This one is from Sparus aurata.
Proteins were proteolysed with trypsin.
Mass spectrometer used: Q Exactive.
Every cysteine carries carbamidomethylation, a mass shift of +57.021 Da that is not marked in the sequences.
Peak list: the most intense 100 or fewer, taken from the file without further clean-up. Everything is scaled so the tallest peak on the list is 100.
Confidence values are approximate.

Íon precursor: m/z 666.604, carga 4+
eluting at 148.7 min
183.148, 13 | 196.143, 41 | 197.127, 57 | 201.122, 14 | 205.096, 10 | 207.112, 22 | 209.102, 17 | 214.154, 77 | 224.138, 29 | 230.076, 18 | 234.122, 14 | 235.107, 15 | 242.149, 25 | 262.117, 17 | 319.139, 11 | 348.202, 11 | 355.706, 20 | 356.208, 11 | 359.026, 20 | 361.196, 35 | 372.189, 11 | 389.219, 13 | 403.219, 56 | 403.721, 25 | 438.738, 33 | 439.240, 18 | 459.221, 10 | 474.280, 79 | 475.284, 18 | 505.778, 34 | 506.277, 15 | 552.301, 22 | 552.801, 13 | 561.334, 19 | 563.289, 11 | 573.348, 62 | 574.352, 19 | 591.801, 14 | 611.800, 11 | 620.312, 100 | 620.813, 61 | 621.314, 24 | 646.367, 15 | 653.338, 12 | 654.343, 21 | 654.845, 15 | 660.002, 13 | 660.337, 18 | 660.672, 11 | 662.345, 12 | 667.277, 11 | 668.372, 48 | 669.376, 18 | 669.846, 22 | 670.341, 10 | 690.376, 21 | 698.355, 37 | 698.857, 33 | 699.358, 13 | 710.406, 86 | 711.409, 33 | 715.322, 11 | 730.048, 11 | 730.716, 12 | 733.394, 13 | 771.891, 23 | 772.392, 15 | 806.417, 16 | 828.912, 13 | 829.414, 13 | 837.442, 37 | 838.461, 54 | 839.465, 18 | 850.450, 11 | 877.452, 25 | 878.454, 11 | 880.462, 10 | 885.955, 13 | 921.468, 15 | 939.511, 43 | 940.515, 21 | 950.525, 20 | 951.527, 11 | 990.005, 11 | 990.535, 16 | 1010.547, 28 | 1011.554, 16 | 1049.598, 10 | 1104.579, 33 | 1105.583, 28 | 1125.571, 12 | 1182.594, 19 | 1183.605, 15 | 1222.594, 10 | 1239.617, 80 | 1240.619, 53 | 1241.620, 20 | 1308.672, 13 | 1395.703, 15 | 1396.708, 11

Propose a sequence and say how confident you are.
QLFSPLHALNFGVGGDATQHVLWR (confidence 0.99)

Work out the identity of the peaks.
205.096 FG internal, 207.112 FS-CO internal, 209.102 HA internal, 214.154 a2, 224.138 b2-H2O, 230.076 GGD internal, 234.122 NF-CO internal, 235.107 FS internal, 242.149 b2, 262.117 NF internal, 319.139 NFG internal, 348.202 PLH internal, 355.706 y5^2, 356.208 y5^2 iso1, 361.196 y2, 372.189 b3-NH3, 389.219 b3, 403.219 b7-H2O^2, 403.721 b7-H2O^2 iso1, 438.738 b8-H2O^2, 439.240 b8-H2O^2 iso1, 459.221 b4-NH3, 474.280 y3, 475.284 y3 iso1, 505.778 y8^2, 506.277 y8^2 iso1, 552.301 b10-H2O^2, 552.801 b10-H2O^2 iso1, 563.289 y9^2, 573.348 y4, 574.352 y4 iso1, 591.801 y10^2, 611.800 y11-NH3^2, 620.312 y11^2, 620.813 y11^2 iso1, 621.314 y11^2 iso2, 646.367 PLHALN internal, 654.343 b12-H2O^2, 654.845 b12-H2O^2 iso1, 660.002 y18^3, 660.337 y18^3 iso1, 660.672 y18^3 iso2, 662.345 parent-NH3^4, 668.372 b6-H2O, 669.376 b6-H2O iso1, 669.846 y12^2, 698.355 y13^2, 698.857 y13^2 iso1, 699.358 y13^2 iso2, 710.406 y5, 711.409 y5 iso1, 730.048 y20^3, 771.891 y14^2, 772.392 y14^2 iso1, 806.417 b7-NH3, 828.912 y15^2, 829.414 y15^2 iso1, 838.461 y6, 839.465 y6 iso1, 877.452 b8-NH3, 878.454 b8-NH3 iso1, 939.511 y7, 940.515 y7 iso1, 990.535 b9-NH3, 1010.547 y8, 1011.554 y8 iso1, 1104.579 b10-NH3, 1105.583 b10-NH3 iso1, 1125.571 y9, 1182.594 y10, 1183.605 y10 iso1, 1222.594 y11-NH3, 1239.617 y11, 1240.619 y11 iso1, 1241.620 y11 iso2, 1308.672 b12-NH3, 1395.703 y13, 1396.708 y13 iso1

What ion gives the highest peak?
At m/z 620.312 the ion is y11^2, which denotes the last 11 residues (GGDATQHVLWR), charge 2+.

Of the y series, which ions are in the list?
y2, y3, y4, y5, y6, y7, y8, y9, y10, y11, y12, y13, y14, y15, y18 and y20.

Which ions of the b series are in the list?
b2 and b3.

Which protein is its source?
Platelet-activating factor acetylhydrolase IB subunit alpha1 (PAFAH1B3, A0A671WH66), residues 61 to 84.